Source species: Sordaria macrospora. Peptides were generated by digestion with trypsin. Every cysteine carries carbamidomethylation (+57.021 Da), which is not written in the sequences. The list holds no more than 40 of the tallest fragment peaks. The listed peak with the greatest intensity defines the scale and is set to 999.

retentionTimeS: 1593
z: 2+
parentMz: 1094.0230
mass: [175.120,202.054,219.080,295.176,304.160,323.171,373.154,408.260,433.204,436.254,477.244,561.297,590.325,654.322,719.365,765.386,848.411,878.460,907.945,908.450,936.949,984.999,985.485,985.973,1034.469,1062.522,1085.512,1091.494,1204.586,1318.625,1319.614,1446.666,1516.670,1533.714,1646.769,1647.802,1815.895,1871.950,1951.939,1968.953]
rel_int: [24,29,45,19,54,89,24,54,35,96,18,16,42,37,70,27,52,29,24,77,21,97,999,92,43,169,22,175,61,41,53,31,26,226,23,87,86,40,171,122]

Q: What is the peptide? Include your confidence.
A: AM[+15.9949]PGPAISQNIGGEEGTKEER (confidence 0.99)

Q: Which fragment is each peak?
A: 1533.714 = y14, 1091.494 = y10, 1951.939 = y19-NH3, 1968.953 = y19, 436.254 = internal PGPAI, 323.171 = internal PGPA, 719.365 = y6, 1204.586 = y11, 304.160 = y2, 848.411 = y7, 219.080 = b2, 1034.469 = y9, 590.325 = b7-CH4SO, 1318.625 = y12, 654.322 = b7, 433.204 = y3, 1446.666 = y13, 1516.670 = y14-NH3, 907.945 = y17^2, 175.120 = y1, 373.154 = b4, 1646.769 = y15, 1085.512 = prec-NH3^2, 477.244 = b6-CH4SO, 561.297 = y4

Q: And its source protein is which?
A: Conidiation-specific protein 6 (SMACR_05208, A0A8S8ZSI3), residues 48 to 68.